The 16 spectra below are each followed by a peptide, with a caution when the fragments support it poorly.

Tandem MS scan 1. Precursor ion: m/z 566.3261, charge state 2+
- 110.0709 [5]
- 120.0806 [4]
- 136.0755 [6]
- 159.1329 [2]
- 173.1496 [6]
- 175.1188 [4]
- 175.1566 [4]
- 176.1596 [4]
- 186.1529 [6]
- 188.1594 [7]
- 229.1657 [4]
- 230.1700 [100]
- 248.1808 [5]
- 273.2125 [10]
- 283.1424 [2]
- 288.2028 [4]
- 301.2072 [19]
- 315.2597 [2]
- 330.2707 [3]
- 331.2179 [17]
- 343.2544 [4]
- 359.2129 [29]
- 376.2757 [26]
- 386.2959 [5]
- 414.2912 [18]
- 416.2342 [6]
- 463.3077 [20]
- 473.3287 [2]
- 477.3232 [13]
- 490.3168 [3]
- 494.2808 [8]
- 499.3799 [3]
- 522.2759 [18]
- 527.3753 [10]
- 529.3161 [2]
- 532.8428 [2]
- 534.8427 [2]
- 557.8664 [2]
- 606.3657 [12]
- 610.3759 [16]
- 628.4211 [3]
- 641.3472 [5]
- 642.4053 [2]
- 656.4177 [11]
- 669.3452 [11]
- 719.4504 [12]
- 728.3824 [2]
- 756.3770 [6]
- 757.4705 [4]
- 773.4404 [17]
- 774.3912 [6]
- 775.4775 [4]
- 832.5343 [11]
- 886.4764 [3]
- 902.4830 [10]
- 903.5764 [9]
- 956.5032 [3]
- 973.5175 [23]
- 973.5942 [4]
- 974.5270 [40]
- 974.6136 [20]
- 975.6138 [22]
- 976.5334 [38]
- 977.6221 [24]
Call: none found
Neutral mass: 1130.638 Da

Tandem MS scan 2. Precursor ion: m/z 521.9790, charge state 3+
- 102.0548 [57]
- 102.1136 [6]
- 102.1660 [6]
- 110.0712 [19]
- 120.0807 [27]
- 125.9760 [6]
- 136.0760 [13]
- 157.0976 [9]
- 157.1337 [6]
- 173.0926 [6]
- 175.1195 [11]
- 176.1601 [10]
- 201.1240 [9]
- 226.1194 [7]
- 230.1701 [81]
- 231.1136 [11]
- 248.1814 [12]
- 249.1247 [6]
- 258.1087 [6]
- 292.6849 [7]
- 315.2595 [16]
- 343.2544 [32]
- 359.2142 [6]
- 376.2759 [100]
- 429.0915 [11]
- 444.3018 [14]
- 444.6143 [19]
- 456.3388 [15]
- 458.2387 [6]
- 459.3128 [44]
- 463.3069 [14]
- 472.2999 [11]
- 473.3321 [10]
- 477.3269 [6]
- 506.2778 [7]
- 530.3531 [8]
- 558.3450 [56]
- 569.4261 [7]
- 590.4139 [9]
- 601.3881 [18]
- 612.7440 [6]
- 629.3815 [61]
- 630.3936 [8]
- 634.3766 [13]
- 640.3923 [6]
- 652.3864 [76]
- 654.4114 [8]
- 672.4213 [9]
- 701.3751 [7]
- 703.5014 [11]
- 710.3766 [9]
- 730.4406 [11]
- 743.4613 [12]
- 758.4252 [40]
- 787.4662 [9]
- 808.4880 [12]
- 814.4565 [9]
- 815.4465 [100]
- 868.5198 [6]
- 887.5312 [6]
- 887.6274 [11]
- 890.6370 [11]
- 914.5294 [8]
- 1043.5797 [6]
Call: none found
Neutral mass: 1562.915 Da

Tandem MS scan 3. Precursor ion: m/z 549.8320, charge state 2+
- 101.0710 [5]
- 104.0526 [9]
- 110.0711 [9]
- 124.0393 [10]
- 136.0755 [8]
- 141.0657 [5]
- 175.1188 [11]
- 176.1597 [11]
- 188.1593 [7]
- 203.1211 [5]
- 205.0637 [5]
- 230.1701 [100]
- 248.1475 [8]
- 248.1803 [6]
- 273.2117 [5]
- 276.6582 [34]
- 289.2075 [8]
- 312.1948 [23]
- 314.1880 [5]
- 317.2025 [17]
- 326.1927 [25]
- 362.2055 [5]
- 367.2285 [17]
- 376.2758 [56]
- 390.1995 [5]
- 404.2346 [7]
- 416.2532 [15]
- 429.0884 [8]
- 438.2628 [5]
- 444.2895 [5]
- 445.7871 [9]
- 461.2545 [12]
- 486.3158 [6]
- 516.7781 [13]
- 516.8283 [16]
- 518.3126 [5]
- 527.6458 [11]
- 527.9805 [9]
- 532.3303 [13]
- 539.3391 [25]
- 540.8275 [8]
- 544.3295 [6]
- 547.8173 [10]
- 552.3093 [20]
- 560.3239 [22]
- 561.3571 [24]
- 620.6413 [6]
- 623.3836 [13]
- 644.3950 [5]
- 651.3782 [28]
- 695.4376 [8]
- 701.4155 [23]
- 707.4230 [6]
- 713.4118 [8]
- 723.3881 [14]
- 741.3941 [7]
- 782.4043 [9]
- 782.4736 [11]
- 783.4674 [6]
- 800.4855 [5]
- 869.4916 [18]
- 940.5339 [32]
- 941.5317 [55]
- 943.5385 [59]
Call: not identified
Neutral mass: 1097.649 Da

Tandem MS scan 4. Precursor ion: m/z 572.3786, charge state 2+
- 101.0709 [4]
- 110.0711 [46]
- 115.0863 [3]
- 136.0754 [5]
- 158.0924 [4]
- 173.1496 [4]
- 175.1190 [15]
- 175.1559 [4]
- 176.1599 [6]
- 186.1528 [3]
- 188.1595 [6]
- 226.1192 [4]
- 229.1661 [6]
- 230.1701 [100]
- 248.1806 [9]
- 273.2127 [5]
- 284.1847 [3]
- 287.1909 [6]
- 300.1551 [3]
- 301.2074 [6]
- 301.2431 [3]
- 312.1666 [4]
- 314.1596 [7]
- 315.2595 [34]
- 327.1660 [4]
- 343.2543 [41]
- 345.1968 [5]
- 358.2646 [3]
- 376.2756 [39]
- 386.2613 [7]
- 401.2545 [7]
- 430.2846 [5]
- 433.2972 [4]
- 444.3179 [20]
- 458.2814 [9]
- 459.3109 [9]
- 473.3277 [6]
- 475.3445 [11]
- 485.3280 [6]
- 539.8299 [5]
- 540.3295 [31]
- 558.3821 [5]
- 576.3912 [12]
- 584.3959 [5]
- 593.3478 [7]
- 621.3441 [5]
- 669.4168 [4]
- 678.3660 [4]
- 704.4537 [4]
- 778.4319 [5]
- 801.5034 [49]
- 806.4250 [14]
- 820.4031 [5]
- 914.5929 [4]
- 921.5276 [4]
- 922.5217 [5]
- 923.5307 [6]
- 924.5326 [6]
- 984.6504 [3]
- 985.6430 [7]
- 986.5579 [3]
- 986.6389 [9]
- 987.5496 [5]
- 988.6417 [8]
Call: (+229.16)-IPAGSLK(+229.16) - 0.30 / other - 0.70
Neutral mass: 1142.743 Da
Ions assigned:
- 101.0709 [4] (unassigned)
- 110.0711 [46] (unassigned)
- 115.0863 [3] (unassigned)
- 136.0754 [5] (unassigned)
- 158.0924 [4] (unassigned)
- 173.1496 [4] (unassigned)
- 175.1190 [15] (unassigned)
- 175.1559 [4] (unassigned)
- 176.1599 [6] (unassigned)
- 186.1528 [3] (unassigned)
- 188.1595 [6] (unassigned)
- 226.1192 [4] (int(PAG))
- 229.1661 [6] (unassigned)
- 230.1701 [100] (tag ion)
- 248.1806 [9] (unassigned)
- 273.2127 [5] (unassigned)
- 284.1847 [3] (unassigned)
- 287.1909 [6] (unassigned)
- 300.1551 [3] (unassigned)
- 301.2074 [6] (unassigned)
- 301.2431 [3] (unassigned)
- 312.1666 [4] (unassigned)
- 314.1596 [7] (unassigned)
- 315.2595 [34] (a1)
- 327.1660 [4] (unassigned)
- 343.2543 [41] (b1)
- 345.1968 [5] (unassigned)
- 358.2646 [3] (y1-H2O)
- 376.2756 [39] (y1)
- 386.2613 [7] (unassigned)
- 401.2545 [7] (y6 2+)
- 430.2846 [5] (unassigned)
- 433.2972 [4] (unassigned)
- 444.3179 [20] (unassigned)
- 458.2814 [9] (unassigned)
- 459.3109 [9] (unassigned)
- 473.3277 [6] (unassigned)
- 475.3445 [11] (unassigned)
- 485.3280 [6] (unassigned)
- 539.8299 [5] (unassigned)
- 540.3295 [31] (unassigned)
- 558.3821 [5] (y3-H2O)
- 576.3912 [12] (y3)
- 584.3959 [5] (unassigned)
- 593.3478 [7] (unassigned)
- 621.3441 [5] (unassigned)
- 669.4168 [4] (unassigned)
- 678.3660 [4] (unassigned)
- 704.4537 [4] (y5)
- 778.4319 [5] (unassigned)
- 801.5034 [49] (y6)
- 806.4250 [14] (unassigned)
- 820.4031 [5] (unassigned)
- 914.5929 [4] (unassigned)
- 921.5276 [4] (unassigned)
- 922.5217 [5] (unassigned)
- 923.5307 [6] (unassigned)
- 924.5326 [6] (unassigned)
- 984.6504 [3] (unassigned)
- 985.6430 [7] (unassigned)
- 986.5579 [3] (unassigned)
- 986.6389 [9] (unassigned)
- 987.5496 [5] (unassigned)
- 988.6417 [8] (unassigned)

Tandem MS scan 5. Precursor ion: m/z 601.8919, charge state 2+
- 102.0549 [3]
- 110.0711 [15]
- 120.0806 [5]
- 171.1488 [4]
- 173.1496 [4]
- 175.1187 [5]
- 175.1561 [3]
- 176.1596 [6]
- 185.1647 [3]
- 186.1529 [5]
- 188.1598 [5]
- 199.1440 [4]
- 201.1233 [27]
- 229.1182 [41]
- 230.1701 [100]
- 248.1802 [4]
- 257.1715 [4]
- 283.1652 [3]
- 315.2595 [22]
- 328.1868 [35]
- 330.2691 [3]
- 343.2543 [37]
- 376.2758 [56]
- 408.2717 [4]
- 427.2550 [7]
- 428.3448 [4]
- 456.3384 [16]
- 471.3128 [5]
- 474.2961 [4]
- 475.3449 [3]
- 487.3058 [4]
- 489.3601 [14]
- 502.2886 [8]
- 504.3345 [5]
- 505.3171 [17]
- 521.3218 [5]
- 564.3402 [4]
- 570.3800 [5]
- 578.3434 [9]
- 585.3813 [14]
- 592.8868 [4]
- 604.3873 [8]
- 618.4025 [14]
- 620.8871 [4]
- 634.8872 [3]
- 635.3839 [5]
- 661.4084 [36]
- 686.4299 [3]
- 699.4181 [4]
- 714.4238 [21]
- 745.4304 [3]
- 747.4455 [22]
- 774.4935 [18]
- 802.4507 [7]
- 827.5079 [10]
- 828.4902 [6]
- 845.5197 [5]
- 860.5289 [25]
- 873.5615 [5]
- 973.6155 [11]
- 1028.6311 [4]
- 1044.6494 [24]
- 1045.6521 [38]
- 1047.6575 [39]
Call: no confident match
Neutral mass: 1201.769 Da

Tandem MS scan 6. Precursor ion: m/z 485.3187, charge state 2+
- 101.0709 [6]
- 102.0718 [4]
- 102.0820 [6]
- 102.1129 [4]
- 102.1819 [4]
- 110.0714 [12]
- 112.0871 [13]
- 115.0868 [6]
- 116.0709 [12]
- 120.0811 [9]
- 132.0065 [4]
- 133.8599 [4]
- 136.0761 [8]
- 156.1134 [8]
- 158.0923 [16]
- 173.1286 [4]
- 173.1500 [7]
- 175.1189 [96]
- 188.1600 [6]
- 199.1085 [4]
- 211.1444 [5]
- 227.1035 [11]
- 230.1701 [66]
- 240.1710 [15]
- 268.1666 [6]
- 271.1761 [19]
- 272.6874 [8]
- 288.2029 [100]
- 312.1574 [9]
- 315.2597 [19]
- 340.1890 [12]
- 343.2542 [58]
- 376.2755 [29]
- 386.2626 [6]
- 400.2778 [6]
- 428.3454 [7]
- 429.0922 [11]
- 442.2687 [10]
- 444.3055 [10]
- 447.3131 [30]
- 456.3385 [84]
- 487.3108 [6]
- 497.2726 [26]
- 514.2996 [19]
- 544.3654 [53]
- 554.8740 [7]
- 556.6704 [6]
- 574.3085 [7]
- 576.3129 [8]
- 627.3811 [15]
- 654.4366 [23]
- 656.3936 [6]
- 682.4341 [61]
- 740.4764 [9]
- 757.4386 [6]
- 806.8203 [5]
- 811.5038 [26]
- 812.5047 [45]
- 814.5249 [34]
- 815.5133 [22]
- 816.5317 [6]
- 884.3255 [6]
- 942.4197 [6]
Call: no confident match
Neutral mass: 968.623 Da

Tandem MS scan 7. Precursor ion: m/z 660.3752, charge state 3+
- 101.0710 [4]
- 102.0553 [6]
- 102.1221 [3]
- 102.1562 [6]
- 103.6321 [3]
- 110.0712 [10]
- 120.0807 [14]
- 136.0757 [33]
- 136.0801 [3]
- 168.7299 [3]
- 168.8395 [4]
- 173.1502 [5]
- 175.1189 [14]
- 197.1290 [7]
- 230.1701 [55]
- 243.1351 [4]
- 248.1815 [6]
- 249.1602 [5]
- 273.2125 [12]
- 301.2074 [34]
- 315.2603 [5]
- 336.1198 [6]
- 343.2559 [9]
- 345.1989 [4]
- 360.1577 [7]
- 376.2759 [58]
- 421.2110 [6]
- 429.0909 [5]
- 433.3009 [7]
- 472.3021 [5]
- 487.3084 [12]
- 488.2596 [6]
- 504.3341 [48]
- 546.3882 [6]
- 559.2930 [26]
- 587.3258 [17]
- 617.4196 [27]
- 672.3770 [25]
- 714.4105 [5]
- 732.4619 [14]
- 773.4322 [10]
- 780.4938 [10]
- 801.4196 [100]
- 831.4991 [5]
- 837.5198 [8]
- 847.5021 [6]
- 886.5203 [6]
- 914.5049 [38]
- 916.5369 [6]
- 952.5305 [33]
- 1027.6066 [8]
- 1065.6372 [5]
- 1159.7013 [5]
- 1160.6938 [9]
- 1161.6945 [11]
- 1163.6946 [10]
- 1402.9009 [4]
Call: unidentified
Neutral mass: 1978.104 Da

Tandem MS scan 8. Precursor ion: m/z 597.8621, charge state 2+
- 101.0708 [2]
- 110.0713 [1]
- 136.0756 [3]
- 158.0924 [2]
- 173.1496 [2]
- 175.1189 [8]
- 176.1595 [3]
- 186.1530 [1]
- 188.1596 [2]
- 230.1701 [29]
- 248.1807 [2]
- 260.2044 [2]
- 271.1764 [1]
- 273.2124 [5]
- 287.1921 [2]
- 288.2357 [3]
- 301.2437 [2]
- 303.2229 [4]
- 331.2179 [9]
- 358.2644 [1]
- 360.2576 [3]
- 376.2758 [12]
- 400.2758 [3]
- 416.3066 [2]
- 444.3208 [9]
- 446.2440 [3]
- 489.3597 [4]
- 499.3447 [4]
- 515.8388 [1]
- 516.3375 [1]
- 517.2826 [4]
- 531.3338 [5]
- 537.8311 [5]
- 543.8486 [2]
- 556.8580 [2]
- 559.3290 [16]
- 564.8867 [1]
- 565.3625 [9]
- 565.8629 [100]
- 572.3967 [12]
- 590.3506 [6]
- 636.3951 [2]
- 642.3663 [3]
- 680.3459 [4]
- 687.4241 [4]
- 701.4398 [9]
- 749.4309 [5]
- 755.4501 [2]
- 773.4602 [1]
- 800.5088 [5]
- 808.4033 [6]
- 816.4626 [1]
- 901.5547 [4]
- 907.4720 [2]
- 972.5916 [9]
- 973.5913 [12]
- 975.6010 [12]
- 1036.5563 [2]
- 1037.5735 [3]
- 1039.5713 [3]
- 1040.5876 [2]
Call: unknown
Neutral mass: 1193.710 Da

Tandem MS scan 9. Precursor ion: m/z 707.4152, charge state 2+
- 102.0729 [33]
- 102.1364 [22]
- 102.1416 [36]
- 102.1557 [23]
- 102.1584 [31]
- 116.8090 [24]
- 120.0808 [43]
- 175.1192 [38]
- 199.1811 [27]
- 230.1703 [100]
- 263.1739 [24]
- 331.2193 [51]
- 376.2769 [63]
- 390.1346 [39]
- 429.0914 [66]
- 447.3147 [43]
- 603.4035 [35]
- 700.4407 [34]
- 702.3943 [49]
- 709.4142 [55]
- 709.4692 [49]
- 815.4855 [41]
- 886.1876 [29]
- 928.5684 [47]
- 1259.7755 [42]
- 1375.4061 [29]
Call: unassigned
Neutral mass: 1412.816 Da

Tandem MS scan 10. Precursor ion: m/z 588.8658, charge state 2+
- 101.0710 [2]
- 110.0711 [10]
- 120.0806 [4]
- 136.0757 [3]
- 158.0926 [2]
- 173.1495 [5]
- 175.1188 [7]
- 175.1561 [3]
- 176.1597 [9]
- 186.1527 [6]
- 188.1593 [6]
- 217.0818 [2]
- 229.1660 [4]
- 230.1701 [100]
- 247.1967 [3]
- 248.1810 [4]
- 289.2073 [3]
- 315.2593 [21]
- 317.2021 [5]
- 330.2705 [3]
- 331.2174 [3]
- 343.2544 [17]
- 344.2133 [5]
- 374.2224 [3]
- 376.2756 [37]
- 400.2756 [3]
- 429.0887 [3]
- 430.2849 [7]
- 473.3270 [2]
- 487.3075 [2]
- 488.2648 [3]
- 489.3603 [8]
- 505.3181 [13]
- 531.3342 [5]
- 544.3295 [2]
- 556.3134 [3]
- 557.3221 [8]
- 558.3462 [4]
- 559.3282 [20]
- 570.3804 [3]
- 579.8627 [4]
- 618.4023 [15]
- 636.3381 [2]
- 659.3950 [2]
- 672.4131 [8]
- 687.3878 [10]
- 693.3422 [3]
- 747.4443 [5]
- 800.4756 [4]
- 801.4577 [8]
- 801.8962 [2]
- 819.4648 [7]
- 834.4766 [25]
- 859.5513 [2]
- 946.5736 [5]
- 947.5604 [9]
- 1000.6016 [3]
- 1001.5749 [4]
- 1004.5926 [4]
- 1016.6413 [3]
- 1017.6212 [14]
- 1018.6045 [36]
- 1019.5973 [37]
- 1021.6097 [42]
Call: no peptide assigned
Neutral mass: 1175.717 Da

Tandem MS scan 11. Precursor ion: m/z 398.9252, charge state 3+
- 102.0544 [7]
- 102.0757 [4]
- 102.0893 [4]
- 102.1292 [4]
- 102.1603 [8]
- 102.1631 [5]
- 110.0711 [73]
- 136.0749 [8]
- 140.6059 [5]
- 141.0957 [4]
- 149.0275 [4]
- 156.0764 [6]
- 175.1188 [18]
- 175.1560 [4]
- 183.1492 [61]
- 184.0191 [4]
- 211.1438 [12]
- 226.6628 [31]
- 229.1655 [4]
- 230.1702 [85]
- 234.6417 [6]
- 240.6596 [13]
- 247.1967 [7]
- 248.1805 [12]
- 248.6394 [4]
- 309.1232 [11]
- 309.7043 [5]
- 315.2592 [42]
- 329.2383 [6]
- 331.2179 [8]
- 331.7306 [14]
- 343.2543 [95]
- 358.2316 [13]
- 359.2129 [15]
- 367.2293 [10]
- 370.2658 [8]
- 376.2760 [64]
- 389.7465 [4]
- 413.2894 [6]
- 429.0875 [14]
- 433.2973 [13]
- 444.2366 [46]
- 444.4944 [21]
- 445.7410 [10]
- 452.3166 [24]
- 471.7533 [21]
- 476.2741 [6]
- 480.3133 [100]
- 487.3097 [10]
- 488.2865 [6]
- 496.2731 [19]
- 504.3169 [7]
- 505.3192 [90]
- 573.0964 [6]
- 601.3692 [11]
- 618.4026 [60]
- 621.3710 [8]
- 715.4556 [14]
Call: no reliable match
Neutral mass: 1193.754 Da

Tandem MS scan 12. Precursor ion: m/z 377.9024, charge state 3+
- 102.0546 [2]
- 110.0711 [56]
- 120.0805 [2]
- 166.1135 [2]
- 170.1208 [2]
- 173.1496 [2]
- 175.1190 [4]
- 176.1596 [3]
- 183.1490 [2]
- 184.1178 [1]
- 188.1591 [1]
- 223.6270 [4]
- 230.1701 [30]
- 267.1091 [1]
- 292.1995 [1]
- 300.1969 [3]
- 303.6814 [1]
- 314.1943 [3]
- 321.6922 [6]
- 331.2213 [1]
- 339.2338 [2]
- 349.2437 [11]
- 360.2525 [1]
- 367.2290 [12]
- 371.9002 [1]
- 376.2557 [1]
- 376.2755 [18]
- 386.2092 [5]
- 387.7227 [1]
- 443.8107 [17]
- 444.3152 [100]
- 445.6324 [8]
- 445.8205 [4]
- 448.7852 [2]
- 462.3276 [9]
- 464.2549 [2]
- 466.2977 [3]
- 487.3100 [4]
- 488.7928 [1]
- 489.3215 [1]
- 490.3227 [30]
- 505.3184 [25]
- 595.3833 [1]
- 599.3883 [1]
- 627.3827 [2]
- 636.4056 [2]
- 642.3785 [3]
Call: not identified
Neutral mass: 1130.685 Da

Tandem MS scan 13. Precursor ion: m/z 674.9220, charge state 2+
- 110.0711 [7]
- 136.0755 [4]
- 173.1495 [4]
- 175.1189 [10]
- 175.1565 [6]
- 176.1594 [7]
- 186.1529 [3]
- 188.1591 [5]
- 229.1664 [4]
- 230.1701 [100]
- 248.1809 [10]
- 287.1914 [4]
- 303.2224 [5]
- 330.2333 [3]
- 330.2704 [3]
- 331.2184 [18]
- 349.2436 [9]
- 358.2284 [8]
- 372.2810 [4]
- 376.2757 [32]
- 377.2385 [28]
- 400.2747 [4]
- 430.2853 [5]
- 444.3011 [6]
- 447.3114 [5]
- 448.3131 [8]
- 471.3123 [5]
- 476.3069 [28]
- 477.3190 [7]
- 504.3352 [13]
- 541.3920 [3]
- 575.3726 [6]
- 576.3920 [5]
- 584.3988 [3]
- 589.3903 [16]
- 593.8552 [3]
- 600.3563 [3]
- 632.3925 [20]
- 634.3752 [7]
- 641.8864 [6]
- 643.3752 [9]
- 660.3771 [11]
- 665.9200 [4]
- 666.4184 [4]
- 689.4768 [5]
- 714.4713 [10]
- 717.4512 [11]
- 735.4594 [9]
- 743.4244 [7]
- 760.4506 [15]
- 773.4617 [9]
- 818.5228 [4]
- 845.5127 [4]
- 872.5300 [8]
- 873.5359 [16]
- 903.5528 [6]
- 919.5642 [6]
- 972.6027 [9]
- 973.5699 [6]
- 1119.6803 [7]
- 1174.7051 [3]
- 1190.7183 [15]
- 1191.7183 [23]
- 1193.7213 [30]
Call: (+229.16)-FVIQGAGAK(+229.16) - 0.99
Matched intensity: 52% | Bonds covered: 8 of 8 | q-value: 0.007 | Neutral mass: 1347.829 Da
Ions assigned:
- 110.0711 [7] (unassigned)
- 136.0755 [4] (unassigned)
- 173.1495 [4] (unassigned)
- 175.1189 [10] (unassigned)
- 175.1565 [6] (unassigned)
- 176.1594 [7] (unassigned)
- 186.1529 [3] (unassigned)
- 188.1591 [5] (unassigned)
- 229.1664 [4] (unassigned)
- 230.1701 [100] (tag ion)
- 248.1809 [10] (unassigned)
- 287.1914 [4] (unassigned)
- 303.2224 [5] (unassigned)
- 330.2333 [3] (unassigned)
- 330.2704 [3] (unassigned)
- 331.2184 [18] (unassigned)
- 349.2436 [9] (a1)
- 358.2284 [8] (unassigned)
- 372.2810 [4] (unassigned)
- 376.2757 [32] (y1)
- 377.2385 [28] (b1)
- 400.2747 [4] (unassigned)
- 430.2853 [5] (y2-NH3)
- 444.3011 [6] (unassigned)
- 447.3114 [5] (y2)
- 448.3131 [8] (a2)
- 471.3123 [5] (unassigned)
- 476.3069 [28] (b2)
- 477.3190 [7] (unassigned)
- 504.3352 [13] (y3)
- 541.3920 [3] (unassigned)
- 575.3726 [6] (y4)
- 576.3920 [5] (unassigned)
- 584.3988 [3] (unassigned)
- 589.3903 [16] (b3)
- 593.8552 [3] (unassigned)
- 600.3563 [3] (unassigned)
- 632.3925 [20] (y5)
- 634.3752 [7] (unassigned)
- 641.8864 [6] (unassigned)
- 643.3752 [9] (unassigned)
- 660.3771 [11] (unassigned)
- 665.9200 [4] (p-H2O 2+)
- 666.4184 [4] (p-H2O 2+ 13C)
- 689.4768 [5] (unassigned)
- 714.4713 [10] (unassigned)
- 717.4512 [11] (b4)
- 735.4594 [9] (unassigned)
- 743.4244 [7] (y6-NH3)
- 760.4506 [15] (y6)
- 773.4617 [9] (unassigned)
- 818.5228 [4] (unassigned)
- 845.5127 [4] (b6)
- 872.5300 [8] (unassigned)
- 873.5359 [16] (y7)
- 903.5528 [6] (unassigned)
- 919.5642 [6] (unassigned)
- 972.6027 [9] (y8)
- 973.5699 [6] (b8)
- 1119.6803 [7] (unassigned)
- 1174.7051 [3] (unassigned)
- 1190.7183 [15] (unassigned)
- 1191.7183 [23] (unassigned)
- 1193.7213 [30] (unassigned)

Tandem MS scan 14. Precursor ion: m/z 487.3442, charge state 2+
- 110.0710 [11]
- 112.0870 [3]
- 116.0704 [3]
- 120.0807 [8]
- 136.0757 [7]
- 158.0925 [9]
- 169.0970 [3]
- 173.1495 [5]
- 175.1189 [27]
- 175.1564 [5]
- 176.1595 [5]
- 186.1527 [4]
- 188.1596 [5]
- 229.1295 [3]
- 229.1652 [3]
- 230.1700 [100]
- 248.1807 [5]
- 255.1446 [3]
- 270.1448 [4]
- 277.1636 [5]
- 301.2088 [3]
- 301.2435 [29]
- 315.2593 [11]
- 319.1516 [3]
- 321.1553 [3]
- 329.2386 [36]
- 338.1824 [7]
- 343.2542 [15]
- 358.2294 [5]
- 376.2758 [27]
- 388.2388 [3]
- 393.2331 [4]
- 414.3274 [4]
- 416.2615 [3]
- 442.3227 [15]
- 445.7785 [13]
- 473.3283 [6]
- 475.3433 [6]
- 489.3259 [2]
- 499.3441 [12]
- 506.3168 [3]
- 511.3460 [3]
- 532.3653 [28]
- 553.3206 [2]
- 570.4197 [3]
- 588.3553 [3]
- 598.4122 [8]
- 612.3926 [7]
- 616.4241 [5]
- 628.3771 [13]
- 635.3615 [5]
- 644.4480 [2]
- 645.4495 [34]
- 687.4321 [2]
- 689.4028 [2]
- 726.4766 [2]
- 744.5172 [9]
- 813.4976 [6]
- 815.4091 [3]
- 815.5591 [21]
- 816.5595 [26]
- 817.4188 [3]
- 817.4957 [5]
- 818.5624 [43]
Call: no confident match
Neutral mass: 972.674 Da

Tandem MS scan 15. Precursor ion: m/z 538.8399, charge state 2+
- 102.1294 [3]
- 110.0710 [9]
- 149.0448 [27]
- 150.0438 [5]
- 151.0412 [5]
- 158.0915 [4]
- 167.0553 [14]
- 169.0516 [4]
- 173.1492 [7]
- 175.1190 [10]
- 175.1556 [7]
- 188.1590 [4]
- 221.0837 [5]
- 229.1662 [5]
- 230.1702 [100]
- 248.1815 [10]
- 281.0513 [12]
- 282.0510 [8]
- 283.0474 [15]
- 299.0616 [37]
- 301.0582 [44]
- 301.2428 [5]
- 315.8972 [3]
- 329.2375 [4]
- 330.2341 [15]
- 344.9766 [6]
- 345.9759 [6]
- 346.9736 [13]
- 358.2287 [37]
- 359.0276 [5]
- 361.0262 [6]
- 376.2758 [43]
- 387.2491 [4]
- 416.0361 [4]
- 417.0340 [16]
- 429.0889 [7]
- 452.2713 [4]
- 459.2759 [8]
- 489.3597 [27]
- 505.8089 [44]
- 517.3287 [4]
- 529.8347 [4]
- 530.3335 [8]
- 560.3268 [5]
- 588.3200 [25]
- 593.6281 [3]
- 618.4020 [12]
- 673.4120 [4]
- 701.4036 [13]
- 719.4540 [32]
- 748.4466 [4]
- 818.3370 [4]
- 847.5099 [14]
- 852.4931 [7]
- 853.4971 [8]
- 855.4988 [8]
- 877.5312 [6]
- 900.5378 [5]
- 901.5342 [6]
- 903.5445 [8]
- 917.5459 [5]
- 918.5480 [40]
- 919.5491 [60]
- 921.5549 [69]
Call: no confident match
Neutral mass: 1075.665 Da

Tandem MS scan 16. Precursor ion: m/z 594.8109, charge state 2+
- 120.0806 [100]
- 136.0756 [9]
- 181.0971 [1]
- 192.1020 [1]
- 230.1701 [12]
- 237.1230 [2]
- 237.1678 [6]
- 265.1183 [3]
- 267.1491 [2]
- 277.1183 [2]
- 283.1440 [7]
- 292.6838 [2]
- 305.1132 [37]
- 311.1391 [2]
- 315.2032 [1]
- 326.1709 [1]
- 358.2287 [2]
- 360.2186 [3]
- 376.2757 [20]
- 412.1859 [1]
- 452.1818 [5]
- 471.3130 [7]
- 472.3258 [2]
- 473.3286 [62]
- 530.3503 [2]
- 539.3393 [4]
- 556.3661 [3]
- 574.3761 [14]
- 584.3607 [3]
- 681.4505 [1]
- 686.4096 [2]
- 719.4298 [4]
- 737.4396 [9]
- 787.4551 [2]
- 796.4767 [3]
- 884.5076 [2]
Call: (+42.01)-M(+15.99)GSGPIDPK(+229.16) - 0.30 / other - 0.70
Neutral mass: 1187.607 Da
Ions assigned:
- 120.0806 [100] (unassigned)
- 136.0756 [9] (unassigned)
- 181.0971 [1] (unassigned)
- 192.1020 [1] (unassigned)
- 230.1701 [12] (tag ion)
- 237.1230 [2] (unassigned)
- 237.1678 [6] (unassigned)
- 265.1183 [3] (unassigned)
- 267.1491 [2] (unassigned)
- 277.1183 [2] (unassigned)
- 283.1440 [7] (unassigned)
- 292.6838 [2] (unassigned)
- 305.1132 [37] (unassigned)
- 311.1391 [2] (unassigned)
- 315.2032 [1] (unassigned)
- 326.1709 [1] (int(PID))
- 358.2287 [2] (unassigned)
- 360.2186 [3] (unassigned)
- 376.2757 [20] (y1)
- 412.1859 [1] (unassigned)
- 452.1818 [5] (unassigned)
- 471.3130 [7] (unassigned)
- 472.3258 [2] (unassigned)
- 473.3286 [62] (y2)
- 530.3503 [2] (unassigned)
- 539.3393 [4] (unassigned)
- 556.3661 [3] (unassigned)
- 574.3761 [14] (unassigned)
- 584.3607 [3] (unassigned)
- 681.4505 [1] (unassigned)
- 686.4096 [2] (unassigned)
- 719.4298 [4] (unassigned)
- 737.4396 [9] (unassigned)
- 787.4551 [2] (unassigned)
- 796.4767 [3] (unassigned)
- 884.5076 [2] (unassigned)

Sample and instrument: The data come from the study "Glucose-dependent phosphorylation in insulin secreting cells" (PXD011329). Sample organism: Rattus norvegicus. RIPA lysis, TCEP reduction, iodoacetamide alkylation, methanol/chloroform precipitation, trypsin/LysC digestion, TMT10plex labelling and pooling, TiO2 phosphopeptide enrichment; nano RP-LC MS/MS on an LTQ Orbitrap Elite with C18 PepMap columns. The digestion used trypsin. What were the spectra measured on? LTQ Orbitrap Elite.